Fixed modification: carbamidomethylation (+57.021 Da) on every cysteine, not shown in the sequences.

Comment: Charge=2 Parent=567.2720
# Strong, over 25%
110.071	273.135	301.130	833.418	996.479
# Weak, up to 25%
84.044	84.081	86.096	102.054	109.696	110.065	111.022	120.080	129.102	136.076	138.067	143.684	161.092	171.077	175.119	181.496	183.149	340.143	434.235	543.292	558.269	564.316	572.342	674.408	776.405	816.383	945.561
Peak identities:
175.119,y1
564.316,y4
833.418,y7
996.479,y8
301.130,b2
816.383,y7-17
340.143,b3-18
273.135,a2
558.269,p-18^2+
84.044,Imm-E-18
86.096,Imm-L/I
102.054,Imm-E
110.071,Imm-H
120.080,Imm-F
136.076,Imm-Y
Proposed sequence: HYGPDFLER - very strong
Molecular formula: C52H72N14O15 | Mass error: -0.6 ppm | Bonds covered: 4 of 8 | Protein match: IMC sub-compartment protein ISP2 (ISP2, A0A125YYN0) | Protein positions: 38-46 | Organism: Toxoplasma gondii | Observed mass: 1132.529 Da | Order taken from the database: G3-D5, F6-E8

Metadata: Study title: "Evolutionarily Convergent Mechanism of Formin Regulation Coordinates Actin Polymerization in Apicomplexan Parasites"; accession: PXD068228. Derived from Toxoplasma gondii ME49. Sample conditions: strain: ME49; extract: in-gel tryptic digest. Protease: trypsin. For these measurements the instrument was Orbitrap Eclipse.